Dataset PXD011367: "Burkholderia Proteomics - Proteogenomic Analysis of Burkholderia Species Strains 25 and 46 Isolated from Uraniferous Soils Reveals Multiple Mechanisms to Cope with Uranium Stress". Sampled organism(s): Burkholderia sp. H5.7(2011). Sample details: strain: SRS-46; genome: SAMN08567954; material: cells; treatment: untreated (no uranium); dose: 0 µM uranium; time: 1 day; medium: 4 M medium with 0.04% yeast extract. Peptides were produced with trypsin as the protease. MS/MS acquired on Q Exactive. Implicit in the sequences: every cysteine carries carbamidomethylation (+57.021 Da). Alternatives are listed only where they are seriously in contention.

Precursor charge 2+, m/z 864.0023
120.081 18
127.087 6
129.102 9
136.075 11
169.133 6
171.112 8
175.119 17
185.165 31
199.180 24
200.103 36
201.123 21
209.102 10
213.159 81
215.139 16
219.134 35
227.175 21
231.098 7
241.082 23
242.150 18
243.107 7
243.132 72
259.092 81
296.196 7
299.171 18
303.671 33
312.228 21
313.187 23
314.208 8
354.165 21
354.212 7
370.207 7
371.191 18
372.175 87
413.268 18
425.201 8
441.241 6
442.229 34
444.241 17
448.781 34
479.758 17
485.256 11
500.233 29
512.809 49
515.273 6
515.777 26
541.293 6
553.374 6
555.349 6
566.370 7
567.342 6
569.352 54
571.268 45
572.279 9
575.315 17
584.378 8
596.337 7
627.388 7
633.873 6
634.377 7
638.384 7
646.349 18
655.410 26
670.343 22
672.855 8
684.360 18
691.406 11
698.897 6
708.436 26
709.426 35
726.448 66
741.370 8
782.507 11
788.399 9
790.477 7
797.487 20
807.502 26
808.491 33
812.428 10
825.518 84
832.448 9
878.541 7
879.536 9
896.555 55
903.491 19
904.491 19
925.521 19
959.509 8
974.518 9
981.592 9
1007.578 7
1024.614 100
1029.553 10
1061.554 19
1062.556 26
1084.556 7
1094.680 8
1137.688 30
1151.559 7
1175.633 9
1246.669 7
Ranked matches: {"VLVTK(carb)AAVAQIEELLS": 0.90}
Mods: carbamylation on K5
Calculated monoisotopic mass: 1725.9877 Da
Mass error: +1.4 ppm
Backbone bonds with an ion: 11 of 15
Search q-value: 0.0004
Precursor neutral mass: 1725.990 Da
Residues the ladder does not order: V1-L2, T4-K5, E13-L14, L15-S16
Peaks accounted for: 219.13 [y2 +LS]; 213.16 [b2 +VL]; 312.23 [b3 +V]; 584.38 [b5 +TK(carb)]; 655.41 [b6 +A]; 726.45 [b7 +A]; 825.52 [b8 +V]; 896.56 [b9 +A]; 448.78 [b9++]; 1024.61 [b10 +Q]; 512.81 [b10++]; 1137.69 [b11 +I]; 569.35 [b11++]; 633.87 [b12++ +E]; 201.12 [y2-H2O]; 314.21 [y3-H2O]; 566.37 [b5-H2O]; 638.38 [b6-NH3]; 708.44 [b7-H2O]; 709.43 [b7-NH3]; 807.50 [b8-H2O]; 808.49 [b8-NH3]; 878.54 [b9-H2O]; 879.54 [b9-NH3]; 1007.58 [b10-NH3]; 185.17 [a2]; 171.11 [int AV]; 199.18 [int LL-CO]; 200.10 [int AQ]; 215.14 [int IE-CO]; 227.18 [int LL]; 231.10 [int EE-CO]; 241.08 [int EE-H2O]; 242.15 [int QI]; 243.13 [int IE]; 259.09 [int EE]; 299.17 [int VAQ]; 313.19 [int AQI]; 354.17 [int IEE-H2O]; 370.21 [int AVAQ]; 371.19 [int QIE]; 372.18 [int IEE]; 442.23 [int AQIE]; 500.23 [int QIEE]; 634.38 [b12++ isotope]